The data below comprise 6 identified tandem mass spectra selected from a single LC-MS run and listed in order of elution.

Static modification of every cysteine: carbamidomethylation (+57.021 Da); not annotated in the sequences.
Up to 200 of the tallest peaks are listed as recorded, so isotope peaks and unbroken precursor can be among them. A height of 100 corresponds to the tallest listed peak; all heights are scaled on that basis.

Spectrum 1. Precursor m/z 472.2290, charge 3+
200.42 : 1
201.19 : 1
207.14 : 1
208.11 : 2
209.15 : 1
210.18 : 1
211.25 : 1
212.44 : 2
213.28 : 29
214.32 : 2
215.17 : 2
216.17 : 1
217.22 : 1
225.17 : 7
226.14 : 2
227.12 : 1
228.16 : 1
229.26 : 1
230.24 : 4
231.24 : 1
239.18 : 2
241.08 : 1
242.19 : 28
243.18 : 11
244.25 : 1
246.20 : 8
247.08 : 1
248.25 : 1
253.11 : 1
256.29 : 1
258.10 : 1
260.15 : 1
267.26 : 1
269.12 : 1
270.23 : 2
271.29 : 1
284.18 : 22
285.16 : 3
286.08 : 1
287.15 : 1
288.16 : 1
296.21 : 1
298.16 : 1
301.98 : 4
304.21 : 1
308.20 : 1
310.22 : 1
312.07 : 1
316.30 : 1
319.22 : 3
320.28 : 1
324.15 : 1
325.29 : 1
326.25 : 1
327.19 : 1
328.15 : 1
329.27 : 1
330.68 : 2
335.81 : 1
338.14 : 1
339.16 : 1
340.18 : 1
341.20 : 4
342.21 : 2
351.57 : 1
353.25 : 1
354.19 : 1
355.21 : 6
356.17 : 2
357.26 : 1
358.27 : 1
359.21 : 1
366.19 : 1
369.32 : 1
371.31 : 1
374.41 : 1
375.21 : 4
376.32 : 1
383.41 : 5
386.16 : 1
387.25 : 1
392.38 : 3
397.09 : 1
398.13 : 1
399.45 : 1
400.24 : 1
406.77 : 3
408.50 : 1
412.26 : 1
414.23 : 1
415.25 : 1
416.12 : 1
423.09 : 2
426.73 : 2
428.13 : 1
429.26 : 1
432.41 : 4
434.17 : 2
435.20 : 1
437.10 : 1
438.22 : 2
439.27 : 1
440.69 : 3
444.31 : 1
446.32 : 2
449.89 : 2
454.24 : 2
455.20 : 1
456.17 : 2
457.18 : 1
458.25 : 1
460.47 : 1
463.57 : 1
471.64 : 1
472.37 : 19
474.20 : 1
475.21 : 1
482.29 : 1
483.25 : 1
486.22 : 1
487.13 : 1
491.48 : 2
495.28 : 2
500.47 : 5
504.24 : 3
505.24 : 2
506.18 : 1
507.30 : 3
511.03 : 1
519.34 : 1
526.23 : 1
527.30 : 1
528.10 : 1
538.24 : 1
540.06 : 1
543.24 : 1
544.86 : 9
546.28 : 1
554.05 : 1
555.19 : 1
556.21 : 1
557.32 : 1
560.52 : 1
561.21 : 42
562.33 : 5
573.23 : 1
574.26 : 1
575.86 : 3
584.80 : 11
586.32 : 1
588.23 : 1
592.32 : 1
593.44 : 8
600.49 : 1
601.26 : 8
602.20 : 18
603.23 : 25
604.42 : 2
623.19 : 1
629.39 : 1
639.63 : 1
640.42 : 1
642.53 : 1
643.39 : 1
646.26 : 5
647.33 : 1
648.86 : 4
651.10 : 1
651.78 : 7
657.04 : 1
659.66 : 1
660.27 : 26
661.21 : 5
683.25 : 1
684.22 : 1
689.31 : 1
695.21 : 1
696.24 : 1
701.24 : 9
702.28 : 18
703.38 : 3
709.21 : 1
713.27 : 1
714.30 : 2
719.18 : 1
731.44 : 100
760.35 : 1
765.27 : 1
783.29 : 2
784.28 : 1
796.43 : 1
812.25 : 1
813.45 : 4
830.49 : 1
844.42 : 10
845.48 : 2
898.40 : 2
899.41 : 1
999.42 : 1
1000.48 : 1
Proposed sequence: TQWTDHTLQER
Match probability: 90%
Monoisotopic mass: 1413.6637 Da
Precursor mass error: +1.0 ppm
Measured neutral mass: 1413.665 Da
Fragment ions: 646.26 y5, 392.38 y6 2+, 898.40 y7, 449.89 y7 2+, 500.47 y8 2+, 593.44 y9 2+, 230.24 b2, 647.33 y5 isotope, 899.41 y7 isotope

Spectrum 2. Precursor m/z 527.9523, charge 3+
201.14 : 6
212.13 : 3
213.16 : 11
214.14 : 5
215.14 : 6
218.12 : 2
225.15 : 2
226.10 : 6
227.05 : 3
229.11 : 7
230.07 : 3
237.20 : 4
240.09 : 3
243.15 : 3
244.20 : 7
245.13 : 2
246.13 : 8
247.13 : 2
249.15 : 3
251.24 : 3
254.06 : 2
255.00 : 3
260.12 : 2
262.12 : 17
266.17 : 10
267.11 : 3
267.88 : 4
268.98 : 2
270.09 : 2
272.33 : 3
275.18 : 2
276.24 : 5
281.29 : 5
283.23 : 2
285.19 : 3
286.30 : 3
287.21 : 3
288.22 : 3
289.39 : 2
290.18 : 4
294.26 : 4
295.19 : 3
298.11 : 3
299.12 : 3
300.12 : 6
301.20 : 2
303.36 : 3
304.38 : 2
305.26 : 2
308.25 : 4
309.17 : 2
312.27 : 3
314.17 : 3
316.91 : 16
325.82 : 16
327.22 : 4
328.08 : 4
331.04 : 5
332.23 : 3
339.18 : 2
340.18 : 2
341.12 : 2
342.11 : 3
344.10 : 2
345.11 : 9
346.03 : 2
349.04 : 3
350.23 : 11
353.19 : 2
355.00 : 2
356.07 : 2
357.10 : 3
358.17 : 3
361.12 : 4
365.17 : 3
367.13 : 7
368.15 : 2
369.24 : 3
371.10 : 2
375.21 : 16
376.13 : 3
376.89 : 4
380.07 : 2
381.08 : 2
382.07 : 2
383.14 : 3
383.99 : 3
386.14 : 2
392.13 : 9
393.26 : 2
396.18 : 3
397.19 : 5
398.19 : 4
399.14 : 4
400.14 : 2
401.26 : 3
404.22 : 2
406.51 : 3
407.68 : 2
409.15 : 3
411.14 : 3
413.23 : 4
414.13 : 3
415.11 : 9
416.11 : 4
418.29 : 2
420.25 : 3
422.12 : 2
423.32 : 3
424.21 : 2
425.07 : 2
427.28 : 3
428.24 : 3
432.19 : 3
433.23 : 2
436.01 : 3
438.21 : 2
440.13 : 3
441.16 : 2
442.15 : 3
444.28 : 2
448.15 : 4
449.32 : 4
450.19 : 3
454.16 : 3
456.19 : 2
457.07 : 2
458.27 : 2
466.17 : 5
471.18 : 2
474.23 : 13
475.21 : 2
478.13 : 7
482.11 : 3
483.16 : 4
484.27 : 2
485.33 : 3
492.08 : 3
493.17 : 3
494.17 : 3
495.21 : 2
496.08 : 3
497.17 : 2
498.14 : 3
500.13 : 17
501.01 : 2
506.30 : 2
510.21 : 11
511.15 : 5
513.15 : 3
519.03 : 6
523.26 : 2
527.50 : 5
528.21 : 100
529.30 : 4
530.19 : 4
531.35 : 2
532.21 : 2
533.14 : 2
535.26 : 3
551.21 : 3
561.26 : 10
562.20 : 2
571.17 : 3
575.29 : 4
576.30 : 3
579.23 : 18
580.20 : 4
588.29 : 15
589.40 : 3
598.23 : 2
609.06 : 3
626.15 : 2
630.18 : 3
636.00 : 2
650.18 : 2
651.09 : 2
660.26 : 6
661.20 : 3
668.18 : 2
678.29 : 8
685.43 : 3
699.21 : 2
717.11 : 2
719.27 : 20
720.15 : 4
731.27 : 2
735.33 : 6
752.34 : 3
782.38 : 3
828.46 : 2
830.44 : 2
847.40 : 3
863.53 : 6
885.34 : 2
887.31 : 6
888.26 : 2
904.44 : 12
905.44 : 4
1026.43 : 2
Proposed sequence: LVHQTVGQMNVIDK
Match probability: 99%
Monoisotopic mass: 1580.8345 Da
Precursor mass error: +0.4 ppm
Measured neutral mass: 1580.835 Da
Fragment ions: 262.12 y2, 375.21 y3, 474.23 y4, 588.29 y5, 719.27 y6, 847.40 y7, 904.44 y8, 685.43 y12 2+, 213.16 b2, 350.23 b3, 478.13 b4, 579.23 b5, 678.29 b6, 735.33 b7, 863.53 b8, 561.26 b5-H2O, 376.13 y3 isotope, 475.21 y4 isotope, 562.20 b5-H2O isotope, 580.20 b5 isotope, 589.40 y5 isotope, 720.15 y6 isotope, 905.44 y8 isotope

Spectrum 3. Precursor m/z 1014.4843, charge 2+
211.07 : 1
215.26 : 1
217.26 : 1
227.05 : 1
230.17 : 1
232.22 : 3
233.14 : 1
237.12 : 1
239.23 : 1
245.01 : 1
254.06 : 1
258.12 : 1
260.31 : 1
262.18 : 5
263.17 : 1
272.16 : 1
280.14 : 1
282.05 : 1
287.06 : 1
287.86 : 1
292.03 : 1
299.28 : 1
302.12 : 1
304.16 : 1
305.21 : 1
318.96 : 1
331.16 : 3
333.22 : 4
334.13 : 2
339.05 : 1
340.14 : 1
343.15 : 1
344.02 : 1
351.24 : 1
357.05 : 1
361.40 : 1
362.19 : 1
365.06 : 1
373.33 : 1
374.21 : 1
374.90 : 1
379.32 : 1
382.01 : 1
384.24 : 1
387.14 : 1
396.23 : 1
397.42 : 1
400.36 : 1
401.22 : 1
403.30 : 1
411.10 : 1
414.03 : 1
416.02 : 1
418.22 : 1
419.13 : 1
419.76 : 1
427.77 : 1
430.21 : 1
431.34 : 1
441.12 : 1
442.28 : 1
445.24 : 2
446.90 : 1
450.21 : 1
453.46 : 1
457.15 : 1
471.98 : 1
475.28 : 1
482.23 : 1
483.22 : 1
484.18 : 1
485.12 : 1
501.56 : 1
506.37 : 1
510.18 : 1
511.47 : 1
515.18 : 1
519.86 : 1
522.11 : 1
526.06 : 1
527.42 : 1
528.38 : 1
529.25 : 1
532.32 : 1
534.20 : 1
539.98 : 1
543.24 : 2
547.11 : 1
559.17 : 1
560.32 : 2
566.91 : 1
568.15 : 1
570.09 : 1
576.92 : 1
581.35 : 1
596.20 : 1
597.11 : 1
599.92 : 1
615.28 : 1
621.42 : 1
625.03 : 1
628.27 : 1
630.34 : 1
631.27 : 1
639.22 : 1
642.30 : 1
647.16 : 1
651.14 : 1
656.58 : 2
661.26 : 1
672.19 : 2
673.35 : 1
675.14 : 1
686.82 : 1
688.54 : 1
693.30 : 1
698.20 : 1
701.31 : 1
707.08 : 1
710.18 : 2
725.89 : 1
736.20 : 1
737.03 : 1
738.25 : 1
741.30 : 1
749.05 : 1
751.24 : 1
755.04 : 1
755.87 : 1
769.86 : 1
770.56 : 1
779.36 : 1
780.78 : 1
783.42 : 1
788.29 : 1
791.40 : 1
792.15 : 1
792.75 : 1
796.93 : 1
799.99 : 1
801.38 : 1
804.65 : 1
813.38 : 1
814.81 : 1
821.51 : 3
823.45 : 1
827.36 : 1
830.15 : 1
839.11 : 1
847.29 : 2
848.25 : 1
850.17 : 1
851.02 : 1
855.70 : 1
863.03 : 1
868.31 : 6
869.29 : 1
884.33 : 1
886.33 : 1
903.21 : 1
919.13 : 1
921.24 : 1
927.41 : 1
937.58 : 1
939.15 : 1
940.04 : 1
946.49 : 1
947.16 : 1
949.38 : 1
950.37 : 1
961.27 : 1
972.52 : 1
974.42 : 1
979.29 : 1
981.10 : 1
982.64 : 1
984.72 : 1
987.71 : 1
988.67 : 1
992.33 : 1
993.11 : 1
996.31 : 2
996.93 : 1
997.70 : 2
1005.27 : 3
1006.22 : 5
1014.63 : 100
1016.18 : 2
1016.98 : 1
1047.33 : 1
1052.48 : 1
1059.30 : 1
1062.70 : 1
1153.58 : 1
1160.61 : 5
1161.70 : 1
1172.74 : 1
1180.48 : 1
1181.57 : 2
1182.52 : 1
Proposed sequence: WAERLPDIAEHTSSMER
Match probability: 99%
Monoisotopic mass: 2026.9531 Da
Precursor mass error: +0.5 ppm
Measured neutral mass: 2026.954 Da
Fragment ions: 304.16 y2, 522.11 y4, 710.18 y6, 847.29 y7, 1047.33 y9, 1160.61 y10, 821.51 y14 2+, 258.12 b2, 387.14 b3, 543.24 b4, 868.31 b7, 1052.48 b9, 1181.57 b10, 287.06 y2-NH3, 693.30 y6-NH3, 639.22 b5-NH3, 230.17 a2, 1005.27 precursor-H2O 2+, 848.25 y7 isotope, 869.29 b7 isotope, 1161.70 y10 isotope, 1182.52 b10 isotope

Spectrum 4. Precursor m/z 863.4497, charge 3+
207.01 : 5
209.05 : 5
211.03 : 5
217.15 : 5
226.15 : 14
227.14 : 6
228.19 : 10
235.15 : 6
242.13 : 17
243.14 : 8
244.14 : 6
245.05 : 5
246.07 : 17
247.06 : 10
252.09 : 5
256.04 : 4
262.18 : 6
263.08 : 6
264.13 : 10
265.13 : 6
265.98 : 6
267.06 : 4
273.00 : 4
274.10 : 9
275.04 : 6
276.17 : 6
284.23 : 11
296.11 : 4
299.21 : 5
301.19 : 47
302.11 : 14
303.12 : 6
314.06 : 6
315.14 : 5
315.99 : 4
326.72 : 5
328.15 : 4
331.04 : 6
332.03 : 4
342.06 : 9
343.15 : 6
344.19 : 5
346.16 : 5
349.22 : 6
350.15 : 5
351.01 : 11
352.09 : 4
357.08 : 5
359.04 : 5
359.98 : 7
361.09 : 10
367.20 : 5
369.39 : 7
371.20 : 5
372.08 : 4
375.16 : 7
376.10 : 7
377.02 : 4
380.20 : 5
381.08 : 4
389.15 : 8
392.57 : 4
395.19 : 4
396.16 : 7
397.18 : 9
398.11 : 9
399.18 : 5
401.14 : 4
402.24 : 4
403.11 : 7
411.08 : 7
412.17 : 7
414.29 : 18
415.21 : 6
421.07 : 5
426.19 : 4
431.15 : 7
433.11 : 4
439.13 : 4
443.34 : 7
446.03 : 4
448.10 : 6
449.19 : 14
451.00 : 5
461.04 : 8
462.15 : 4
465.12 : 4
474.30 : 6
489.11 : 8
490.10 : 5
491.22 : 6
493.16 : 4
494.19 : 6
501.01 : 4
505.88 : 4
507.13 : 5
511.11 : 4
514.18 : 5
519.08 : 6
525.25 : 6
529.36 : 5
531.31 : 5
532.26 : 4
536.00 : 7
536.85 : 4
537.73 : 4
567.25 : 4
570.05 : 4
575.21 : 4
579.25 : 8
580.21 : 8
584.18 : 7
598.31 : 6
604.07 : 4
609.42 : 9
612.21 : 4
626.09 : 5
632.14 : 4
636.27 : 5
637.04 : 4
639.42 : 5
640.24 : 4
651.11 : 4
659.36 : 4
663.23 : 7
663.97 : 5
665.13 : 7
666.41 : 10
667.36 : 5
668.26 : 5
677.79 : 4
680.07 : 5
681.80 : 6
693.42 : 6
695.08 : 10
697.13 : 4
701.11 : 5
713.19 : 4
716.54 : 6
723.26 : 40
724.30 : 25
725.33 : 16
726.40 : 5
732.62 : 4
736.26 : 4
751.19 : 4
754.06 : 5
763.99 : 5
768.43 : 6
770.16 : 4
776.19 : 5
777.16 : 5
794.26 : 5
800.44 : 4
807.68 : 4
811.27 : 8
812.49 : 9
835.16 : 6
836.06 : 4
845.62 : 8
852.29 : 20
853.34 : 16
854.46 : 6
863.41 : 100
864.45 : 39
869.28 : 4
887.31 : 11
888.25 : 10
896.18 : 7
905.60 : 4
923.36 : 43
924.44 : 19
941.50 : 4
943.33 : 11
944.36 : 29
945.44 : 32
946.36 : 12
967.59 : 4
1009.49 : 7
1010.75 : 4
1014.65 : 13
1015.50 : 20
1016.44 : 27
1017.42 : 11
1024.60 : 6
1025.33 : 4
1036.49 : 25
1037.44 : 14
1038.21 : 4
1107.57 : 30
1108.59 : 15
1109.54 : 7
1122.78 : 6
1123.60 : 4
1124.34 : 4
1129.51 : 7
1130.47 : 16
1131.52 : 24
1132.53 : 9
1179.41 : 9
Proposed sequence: NGELKPGDKLDSVQALAESFQVSR
Match probability: 98%
Monoisotopic mass: 2587.3242 Da
Precursor mass error: +1.2 ppm
Measured neutral mass: 2587.327 Da
Fragment ions: 262.18 y2, 361.09 y3, 489.11 y4, 636.27 y5, 723.26 y6, 852.29 y7, 923.36 y8, 1036.49 y9, 1107.57 y10, 301.19 b3, 414.29 b4, 811.27 b8, 905.60 y8-H2O, 397.18 b4-NH3 or b8-H2O 2+, 415.21 b4 isotope, 924.44 y8 isotope, 1037.44 y9 isotope, 1108.59 y10 isotope

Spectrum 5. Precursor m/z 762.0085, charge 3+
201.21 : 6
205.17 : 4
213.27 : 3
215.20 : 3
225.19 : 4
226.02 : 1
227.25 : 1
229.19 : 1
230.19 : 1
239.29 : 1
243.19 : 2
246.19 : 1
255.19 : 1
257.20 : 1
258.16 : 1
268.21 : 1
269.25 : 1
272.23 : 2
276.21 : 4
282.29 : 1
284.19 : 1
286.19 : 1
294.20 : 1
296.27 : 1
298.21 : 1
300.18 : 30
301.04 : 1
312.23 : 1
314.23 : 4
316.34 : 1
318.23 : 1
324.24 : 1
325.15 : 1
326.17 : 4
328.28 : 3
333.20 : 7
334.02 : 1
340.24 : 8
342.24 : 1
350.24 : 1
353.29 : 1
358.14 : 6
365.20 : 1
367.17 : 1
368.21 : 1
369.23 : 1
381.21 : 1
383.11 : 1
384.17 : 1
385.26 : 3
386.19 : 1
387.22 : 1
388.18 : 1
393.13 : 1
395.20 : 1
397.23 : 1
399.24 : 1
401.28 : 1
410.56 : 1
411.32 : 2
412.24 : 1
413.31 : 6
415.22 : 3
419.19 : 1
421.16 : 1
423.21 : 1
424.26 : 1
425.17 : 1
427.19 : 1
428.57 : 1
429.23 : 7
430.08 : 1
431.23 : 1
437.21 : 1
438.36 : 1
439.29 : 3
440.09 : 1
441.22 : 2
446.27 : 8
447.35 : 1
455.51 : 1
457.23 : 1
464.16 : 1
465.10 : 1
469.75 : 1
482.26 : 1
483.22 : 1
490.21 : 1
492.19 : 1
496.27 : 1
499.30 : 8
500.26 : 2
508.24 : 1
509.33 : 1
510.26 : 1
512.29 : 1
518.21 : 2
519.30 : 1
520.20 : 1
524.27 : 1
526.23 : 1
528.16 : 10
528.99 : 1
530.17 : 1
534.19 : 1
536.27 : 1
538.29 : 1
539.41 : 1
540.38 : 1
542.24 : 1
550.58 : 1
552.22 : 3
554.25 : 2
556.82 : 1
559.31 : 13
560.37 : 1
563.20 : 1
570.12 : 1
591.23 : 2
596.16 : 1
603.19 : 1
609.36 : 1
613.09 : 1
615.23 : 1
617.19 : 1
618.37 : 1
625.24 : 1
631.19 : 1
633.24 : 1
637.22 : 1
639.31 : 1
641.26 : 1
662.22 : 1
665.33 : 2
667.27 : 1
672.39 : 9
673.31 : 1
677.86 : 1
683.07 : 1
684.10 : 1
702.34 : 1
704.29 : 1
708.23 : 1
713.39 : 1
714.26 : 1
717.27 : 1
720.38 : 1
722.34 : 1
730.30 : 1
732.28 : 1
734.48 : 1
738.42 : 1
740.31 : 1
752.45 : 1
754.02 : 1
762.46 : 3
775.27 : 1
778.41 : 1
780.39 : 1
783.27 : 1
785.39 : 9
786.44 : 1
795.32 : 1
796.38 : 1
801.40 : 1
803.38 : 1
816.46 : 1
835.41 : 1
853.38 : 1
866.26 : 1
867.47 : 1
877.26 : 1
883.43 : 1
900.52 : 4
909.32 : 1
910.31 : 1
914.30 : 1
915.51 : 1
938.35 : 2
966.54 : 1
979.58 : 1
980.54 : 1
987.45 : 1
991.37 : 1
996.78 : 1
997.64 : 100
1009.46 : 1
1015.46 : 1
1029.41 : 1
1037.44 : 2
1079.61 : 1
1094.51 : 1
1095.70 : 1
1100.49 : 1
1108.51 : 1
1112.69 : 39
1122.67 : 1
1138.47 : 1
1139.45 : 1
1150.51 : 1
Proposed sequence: ERESDPSLTMFNYWYSMK
Match probability: 90%
Monoisotopic mass: 2282.9976 Da
Precursor mass error: +2.6 ppm
Measured neutral mass: 2283.004 Da
Fragment ions: 528.16 y4, 439.29 y6 2+, 415.22 b3, 300.18 b5-H2O 2+, 499.30 b9-H2O 2+, 785.39 y12 2+ or b13 2+, 528.99 y4 isotope

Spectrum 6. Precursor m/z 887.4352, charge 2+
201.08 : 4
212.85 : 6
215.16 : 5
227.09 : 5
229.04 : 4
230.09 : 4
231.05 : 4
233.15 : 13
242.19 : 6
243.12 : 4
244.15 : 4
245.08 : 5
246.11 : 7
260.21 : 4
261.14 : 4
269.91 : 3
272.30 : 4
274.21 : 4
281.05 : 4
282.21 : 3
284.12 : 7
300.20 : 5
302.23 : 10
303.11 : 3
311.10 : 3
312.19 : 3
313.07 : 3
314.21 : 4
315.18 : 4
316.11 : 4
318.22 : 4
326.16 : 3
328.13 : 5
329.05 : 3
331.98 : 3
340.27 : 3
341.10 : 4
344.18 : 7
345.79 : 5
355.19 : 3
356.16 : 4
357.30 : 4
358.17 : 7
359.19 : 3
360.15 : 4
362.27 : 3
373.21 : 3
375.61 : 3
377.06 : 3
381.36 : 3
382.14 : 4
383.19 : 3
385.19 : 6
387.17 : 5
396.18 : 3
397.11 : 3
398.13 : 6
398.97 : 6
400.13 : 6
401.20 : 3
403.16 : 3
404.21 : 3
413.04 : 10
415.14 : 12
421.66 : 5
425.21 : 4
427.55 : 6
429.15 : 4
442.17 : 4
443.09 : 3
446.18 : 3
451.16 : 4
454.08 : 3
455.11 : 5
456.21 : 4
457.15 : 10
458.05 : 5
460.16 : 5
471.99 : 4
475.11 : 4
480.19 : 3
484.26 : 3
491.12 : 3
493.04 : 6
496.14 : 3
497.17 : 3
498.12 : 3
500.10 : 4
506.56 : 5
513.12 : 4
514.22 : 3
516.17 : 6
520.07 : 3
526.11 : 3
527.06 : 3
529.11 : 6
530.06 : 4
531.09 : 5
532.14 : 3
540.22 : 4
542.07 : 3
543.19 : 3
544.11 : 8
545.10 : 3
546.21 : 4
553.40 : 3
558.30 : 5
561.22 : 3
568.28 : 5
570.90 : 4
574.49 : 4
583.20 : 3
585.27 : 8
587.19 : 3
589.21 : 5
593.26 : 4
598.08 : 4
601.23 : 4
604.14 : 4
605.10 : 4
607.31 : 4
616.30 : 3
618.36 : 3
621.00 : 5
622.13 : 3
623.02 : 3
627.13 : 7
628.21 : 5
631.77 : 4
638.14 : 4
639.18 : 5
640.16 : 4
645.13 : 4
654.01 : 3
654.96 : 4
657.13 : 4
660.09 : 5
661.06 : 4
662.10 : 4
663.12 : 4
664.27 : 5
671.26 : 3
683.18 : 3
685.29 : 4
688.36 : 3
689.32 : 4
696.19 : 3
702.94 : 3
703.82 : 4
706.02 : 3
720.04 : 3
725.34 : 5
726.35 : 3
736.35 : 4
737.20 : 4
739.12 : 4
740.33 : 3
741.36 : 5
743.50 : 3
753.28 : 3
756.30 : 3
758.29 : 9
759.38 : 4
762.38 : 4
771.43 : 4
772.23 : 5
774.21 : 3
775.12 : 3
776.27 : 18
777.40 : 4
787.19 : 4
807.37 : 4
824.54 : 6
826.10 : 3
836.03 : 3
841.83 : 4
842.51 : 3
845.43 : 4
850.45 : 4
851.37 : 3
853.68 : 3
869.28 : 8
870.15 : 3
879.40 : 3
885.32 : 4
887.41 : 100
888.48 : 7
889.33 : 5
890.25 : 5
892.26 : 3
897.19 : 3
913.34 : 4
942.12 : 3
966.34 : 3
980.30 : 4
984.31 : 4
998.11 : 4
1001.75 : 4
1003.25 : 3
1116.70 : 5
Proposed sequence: EDTFQTYLPGFLETL
Match probability: 99%
Monoisotopic mass: 1772.8509 Da
Precursor mass error: +2.8 ppm
Measured neutral mass: 1772.856 Da
Fragment ions: 233.15 y2, 776.27 y7, 245.08 b2, 493.04 b4, 621.00 b5, 885.32 b7, 777.40 y7 isotope

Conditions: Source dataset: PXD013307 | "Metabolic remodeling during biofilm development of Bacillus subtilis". Sampled organism(s): Bacillus subtilis subsp. subtilis NCIB 3610 = ATCC 6051 = DSM 10. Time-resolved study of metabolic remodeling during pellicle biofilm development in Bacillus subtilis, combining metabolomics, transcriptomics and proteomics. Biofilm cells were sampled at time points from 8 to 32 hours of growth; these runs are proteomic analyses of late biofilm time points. The proteins had been digested by trypsin. The spectra were recorded with HCD fragmentation. Fragment m/z values are accurate only to about 0.5.